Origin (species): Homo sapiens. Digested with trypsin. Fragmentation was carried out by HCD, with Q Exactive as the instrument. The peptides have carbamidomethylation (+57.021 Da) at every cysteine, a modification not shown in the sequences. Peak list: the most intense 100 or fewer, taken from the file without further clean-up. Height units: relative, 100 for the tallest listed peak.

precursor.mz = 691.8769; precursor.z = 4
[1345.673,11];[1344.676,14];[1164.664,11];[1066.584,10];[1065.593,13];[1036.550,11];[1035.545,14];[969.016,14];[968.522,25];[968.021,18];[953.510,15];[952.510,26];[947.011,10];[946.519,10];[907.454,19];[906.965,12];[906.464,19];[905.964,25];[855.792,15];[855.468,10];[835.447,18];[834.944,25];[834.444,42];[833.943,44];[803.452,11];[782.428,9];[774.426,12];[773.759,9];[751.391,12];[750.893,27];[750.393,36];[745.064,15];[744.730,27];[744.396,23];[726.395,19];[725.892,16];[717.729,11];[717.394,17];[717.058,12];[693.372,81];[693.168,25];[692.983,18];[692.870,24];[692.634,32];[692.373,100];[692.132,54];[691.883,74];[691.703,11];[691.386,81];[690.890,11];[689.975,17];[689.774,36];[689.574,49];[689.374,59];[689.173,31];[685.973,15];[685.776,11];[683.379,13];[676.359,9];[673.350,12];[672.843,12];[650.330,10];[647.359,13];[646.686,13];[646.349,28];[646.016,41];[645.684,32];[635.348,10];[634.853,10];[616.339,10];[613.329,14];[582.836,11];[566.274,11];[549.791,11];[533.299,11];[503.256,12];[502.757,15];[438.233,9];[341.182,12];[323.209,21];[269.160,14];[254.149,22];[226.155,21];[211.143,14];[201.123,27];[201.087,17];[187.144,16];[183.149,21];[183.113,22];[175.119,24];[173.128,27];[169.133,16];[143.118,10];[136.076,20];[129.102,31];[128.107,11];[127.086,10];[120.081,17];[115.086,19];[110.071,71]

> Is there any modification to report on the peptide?
Yes. Modification(s): carbamylation on K11.

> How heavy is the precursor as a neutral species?
Mass (neutral) 2763.478 Da, computed as (m/z − 1.00728) × 4.

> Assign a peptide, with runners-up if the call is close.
{"VTASSGITIPK[+43.0058]PPKPPDKPLMPYMR": 0.85}

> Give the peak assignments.
136.076 (imm(Y)), 173.128 (a2), 175.119 (y1), 183.113 (b2-H2O), 201.123 (b2), 254.149 (b3-H2O), 323.209 (PPK internal), 341.182 (b4-H2O), 438.233 (KPPD internal), 566.274 (y4), 613.329 (y15³⁺), 645.684 (y16³⁺), 646.016 (y16³⁺ 13C), 646.349 (y16³⁺ 13C2), 646.686 (y16³⁺ 13C3), 672.843 (y11²⁺), 673.350 (y11²⁺ 13C), 683.379 (y17³⁺), 717.058 (y18³⁺), 717.394 (y18³⁺ 13C), 717.729 (y18³⁺ 13C2), 773.759 (y20³⁺), 833.943 (y14²⁺), 834.444 (y14²⁺ 13C), 834.944 (y14²⁺ 13C2), 835.447 (y14²⁺ 13C3), 855.468 (y23³⁺), 907.454 (y7), 968.021 (y16²⁺), 968.522 (y16²⁺ 13C), 969.016 (y16²⁺ 13C2), 1035.545 (y8), 1036.550 (y8 13C), 1344.676 (y11), 1345.673 (y11 13C)

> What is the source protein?
SWI/SNF-related matrix-associated actin-dependent regulator of chromatin subfamily E member 1 (SMARCE1, Q969G3), residues 51 to 75.